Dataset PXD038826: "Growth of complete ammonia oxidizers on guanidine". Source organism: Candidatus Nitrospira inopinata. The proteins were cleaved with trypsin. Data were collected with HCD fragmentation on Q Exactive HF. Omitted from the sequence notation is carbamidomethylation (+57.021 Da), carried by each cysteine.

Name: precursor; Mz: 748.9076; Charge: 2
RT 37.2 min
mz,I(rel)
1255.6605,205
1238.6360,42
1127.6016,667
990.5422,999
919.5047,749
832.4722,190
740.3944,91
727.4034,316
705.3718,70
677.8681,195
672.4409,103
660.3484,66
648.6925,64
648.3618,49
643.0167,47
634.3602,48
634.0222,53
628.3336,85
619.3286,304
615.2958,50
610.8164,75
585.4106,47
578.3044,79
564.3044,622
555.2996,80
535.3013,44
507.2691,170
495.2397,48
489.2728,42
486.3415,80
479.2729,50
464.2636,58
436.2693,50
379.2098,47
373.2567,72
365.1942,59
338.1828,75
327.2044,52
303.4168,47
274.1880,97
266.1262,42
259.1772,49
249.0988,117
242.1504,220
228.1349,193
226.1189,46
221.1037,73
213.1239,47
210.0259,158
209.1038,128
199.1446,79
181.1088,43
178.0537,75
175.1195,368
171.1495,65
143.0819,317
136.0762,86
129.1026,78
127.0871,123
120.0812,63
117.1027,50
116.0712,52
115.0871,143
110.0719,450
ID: [Carbamyl]-VVQHASCSVLVVR
Conf.: 0.90
Chemical formula: C63H109N21O19S
Theoretical neutral mass: 1495.7929 Da
Mass error: +5.2 ppm
Protein: Putative Universal stress protein UspA (NITINOP_0537, A0A0S4KQA4)
Protein positions: 273-285
Stretches of unproven order: none
Ion assignments:
| m/z | ion |
|---|---|
| 175.1195 | y1 |
| 274.1880 | y2 |
| 373.2567 | y3 |
| 486.3415 | y4 |
| 585.4106 | y5 |
| 672.4409 | y6 |
| 832.4722 | y7 |
| 919.5047 | y8 |
| 990.5422 | y9 |
| 1127.6016 | y10 |
| 564.3044 | y10++ |
| 1255.6605 | y11 |
| 628.3336 | y11++ |
| 677.8681 | y12++ |
| 143.0819 | b1 |
| 242.1504 | b2 |
| 507.2691 | b4 |
| 578.3044 | b5 |
| 555.2996 | y10-H2O++ |
| 1238.6360 | y11-NH3 |
| 619.3286 | y11-H2O++ |
| 115.0871 | a1 |
| 479.2729 | a4 |
| 740.3944 | parent-NH3++ |
| 171.1495 | int VV-CO |
| 181.1088 | int HA-CO |
| 199.1446 | int VV |
| 209.1038 | int HA |
| 228.1349 | int VQ |
| 266.1262 | int QH |
| 365.1942 | int VQH |
| 110.0719 | imm. H |